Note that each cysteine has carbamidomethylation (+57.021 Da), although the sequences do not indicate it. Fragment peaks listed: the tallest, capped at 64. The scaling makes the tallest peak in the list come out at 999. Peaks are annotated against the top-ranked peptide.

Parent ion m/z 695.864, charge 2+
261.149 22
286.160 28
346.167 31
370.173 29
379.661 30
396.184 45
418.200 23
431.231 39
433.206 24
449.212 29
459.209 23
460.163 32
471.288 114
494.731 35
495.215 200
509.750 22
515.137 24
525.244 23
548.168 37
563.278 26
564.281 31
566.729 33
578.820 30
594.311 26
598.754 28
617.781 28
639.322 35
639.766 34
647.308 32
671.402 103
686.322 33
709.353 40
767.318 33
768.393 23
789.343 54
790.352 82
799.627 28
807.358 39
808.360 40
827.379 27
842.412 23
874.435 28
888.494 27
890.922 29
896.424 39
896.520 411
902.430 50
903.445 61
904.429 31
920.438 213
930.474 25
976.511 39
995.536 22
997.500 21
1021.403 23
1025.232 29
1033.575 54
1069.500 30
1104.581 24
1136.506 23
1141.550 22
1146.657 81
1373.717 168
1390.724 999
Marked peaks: 261.149 [y2] | 471.288 [y4] | 495.215 [b4] | 671.402 [y6] | 789.343 [b7-18] | 807.358 [b7] | 808.360 [b7 M+1] | 896.520 [y8] | 902.430 [b8-18] | 920.438 [b8] | 1033.575 [y9] | 1146.657 [y10] | 1390.724 [precursor]
Top hit: EDLHPQSLPLNK (0.99)
Modifications: none
Calculated mass: 1389.7252 Da
Share of listed intensity explained: 58%
Bond coverage: 7 of 11
Taxon: Mus musculus
Observed mass: 1389.713 Da
Peptide ends: one end was not made by the enzyme
Residues whose order the peaks leave open: E1-D2, P5-Q6, P9-L10, N11-K12

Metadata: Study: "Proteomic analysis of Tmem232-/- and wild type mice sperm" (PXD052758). Organism of origin: Mus musculus. Sample conditions: material: sperm from caudal epididymis; time: 8 weeks old; multiplexed genotypes: Tmem232 knockout and wild type. The protease used was trypsin. Analysis was carried out on timsTOF Pro. Processing: isotope clusters collapsed and converted to charge 1; other peaks left as measured.